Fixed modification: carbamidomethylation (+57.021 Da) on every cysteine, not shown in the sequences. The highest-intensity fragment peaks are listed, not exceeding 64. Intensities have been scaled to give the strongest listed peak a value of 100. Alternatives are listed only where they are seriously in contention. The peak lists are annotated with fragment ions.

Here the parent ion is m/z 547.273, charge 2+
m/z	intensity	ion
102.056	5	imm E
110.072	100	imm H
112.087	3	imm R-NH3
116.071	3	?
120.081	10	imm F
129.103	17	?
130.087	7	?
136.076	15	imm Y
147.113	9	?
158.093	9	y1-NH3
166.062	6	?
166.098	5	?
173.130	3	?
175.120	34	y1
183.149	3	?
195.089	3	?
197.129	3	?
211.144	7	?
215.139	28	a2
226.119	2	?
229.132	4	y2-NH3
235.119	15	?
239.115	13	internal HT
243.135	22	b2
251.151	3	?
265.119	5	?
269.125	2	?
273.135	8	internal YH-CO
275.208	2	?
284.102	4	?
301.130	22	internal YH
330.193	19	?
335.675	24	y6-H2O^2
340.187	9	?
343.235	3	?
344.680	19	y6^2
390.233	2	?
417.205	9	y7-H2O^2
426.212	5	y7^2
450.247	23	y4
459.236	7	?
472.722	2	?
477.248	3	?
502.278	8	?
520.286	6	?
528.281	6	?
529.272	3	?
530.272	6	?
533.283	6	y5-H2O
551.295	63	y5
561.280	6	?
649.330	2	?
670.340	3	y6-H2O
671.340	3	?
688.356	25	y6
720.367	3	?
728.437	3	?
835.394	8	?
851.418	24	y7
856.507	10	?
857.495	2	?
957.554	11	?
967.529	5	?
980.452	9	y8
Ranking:
- IEYHTGFAR (near certain)
Modified residues: none
Chemical formula: C50H72N14O14
Explained intensity: 68%
Bond coverage: 6 of 8
Organism: Neurospora crassa

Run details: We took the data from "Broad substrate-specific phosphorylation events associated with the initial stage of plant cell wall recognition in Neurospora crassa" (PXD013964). The sample under study is from Neurospora crassa. Sample conditions: strain: FGSC 2489; genotype: wild type; medium: Vogel's salts, pre-grown on 2% sucrose; treatment: D-xylose; dose: 2 mM; time: 2 minute. The protease used was trypsin. Note that the instrument was Q Exactive.